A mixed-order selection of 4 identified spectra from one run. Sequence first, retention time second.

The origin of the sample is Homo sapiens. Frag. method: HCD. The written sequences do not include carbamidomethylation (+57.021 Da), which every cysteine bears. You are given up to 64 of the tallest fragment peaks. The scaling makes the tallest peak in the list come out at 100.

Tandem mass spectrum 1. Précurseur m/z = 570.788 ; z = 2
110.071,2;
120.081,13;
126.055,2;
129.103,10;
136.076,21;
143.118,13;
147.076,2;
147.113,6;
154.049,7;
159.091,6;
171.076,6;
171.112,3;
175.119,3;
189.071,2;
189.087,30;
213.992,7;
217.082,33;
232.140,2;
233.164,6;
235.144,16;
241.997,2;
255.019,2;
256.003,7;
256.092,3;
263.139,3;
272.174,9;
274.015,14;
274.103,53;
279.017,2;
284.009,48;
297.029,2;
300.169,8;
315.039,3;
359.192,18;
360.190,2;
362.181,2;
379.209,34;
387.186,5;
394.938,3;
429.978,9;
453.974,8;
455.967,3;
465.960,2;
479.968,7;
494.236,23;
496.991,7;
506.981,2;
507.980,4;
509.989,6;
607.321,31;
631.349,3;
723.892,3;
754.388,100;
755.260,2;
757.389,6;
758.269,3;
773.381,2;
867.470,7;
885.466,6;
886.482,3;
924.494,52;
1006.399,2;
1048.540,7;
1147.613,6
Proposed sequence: SEGIFIDFGR
Estimated probability: 99%
Fragment ions:
ion	m/z
y1 +R	175.119
y2 +G	232.140
y3 +F	379.209
y4 +D	494.236
y5 +I	607.321
y6 +F	754.388
y7 +I	867.470
y8 +G	924.494
b2 +SE	217.082
b3 +G	274.103
b4 +I	387.186
y3-NH3	362.181
b3-H2O	256.092
a2	189.087
a4	359.192
int. GI-CO	143.118
int. GI	171.112
imm. F	120.081
Elution time: 46.9 minutes

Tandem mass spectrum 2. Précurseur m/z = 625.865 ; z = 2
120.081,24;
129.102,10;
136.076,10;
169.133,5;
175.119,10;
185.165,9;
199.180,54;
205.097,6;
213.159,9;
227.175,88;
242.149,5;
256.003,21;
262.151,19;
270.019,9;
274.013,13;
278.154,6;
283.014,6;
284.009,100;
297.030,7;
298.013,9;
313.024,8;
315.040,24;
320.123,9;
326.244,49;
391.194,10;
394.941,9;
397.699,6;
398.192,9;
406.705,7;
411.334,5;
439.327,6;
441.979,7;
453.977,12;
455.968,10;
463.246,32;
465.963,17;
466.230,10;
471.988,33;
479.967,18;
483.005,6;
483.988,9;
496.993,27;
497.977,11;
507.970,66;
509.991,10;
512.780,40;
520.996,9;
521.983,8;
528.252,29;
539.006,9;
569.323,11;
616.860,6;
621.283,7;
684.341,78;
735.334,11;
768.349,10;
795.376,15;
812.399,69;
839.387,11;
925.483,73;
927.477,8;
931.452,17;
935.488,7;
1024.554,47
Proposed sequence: LLVLQGVHESR
Estimated probability: 99%
Fragment ions:
ion	m/z
y1 +R	175.119
y2 +S	262.151
y3 +E	391.194
y4 +H	528.252
y6 +GV	684.341
y7 +Q	812.399
y7^2+	406.705
y8 +L	925.483
y8^2+	463.246
y9 +V	1024.554
y9^2+	512.780
y10^2+ +L	569.323
b2 +LL	227.175
b3 +V	326.244
b4 +L	439.327
y7-NH3	795.376
y7-H2O^2+	397.699
y7-NH3^2+	398.192
a2	199.180
a4	411.334
precursor-H2O^2+	616.860
int. LV-CO	185.165
int. LV	213.159
int. LQ	242.149
Elution time: 35.5 minutes

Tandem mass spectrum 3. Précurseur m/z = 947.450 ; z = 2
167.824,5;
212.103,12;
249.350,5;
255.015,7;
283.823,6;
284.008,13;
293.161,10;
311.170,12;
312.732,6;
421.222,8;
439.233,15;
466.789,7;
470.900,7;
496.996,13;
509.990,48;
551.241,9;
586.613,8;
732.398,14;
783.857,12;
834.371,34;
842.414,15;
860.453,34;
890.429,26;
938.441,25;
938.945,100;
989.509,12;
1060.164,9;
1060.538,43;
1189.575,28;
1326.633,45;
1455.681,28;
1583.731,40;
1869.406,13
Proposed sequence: NPVQEHEAEGAAAGGTSIR
Estimated probability: 90%
Fragment ions:
ion	m/z
y8	732.398
y10 +GA	860.453
y11 +E	989.509
y12 +A	1060.538
y13 +E	1189.575
y14 +H	1326.633
y15 +E	1455.681
y16 +Q	1583.731
y18^2+ +PV	890.429
b2 +NP	212.103
b3 +V	311.170
b4 +Q	439.233
b7 +EHE	834.371
y16-NH3^2+	783.857
b3-H2O	293.161
b4-H2O	421.222
b5-NH3	551.241
precursor-H2O^2+	938.441
precursor-NH3^2+	938.945
Elution time: 27.9 minutes

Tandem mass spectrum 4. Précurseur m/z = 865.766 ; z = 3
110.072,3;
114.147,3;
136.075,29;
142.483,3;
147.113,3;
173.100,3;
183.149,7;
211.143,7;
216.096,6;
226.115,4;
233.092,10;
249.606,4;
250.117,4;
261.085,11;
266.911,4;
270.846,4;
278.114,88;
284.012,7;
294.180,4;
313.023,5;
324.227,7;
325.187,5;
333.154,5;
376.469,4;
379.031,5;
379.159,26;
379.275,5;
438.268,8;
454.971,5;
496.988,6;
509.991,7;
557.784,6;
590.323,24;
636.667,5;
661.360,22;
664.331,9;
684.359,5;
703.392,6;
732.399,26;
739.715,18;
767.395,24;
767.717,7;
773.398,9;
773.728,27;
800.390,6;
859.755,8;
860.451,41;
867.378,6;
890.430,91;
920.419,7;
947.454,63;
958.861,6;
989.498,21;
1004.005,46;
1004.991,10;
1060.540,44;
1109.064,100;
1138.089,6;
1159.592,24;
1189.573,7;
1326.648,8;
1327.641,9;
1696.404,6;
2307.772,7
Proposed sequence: YNTPLLNPVQEHEAEGAAAGGTSIR
Estimated probability: 99%
Fragment ions:
ion	m/z
y6	590.323
y7 +A	661.360
y8 +A	732.399
y10 +GA	860.451
y11 +E	989.498
y12 +A	1060.540
y13 +E	1189.573
y14 +H	1326.648
y18^2+	890.430
y19^2+ +N	947.454
y20^2+ +L	1004.005
y22^2+ +PL	1109.064
y22^3+	739.715
y23^2+ +T	1159.592
y23^3+	773.398
b2 +YN	278.114
b3 +T	379.159
b2-NH3	261.085
b6-H2O	684.359
a2	250.117
precursor-H2O^3+	859.755
int. PL-CO	183.149
int. PL	211.143
int. NT	216.096
int. PLL	324.227
int. LNP	325.187
int. PLLN	438.268
imm. H	110.072
imm. Y	136.075
y14 isotope	1327.641
Elution time: 39.7 minutes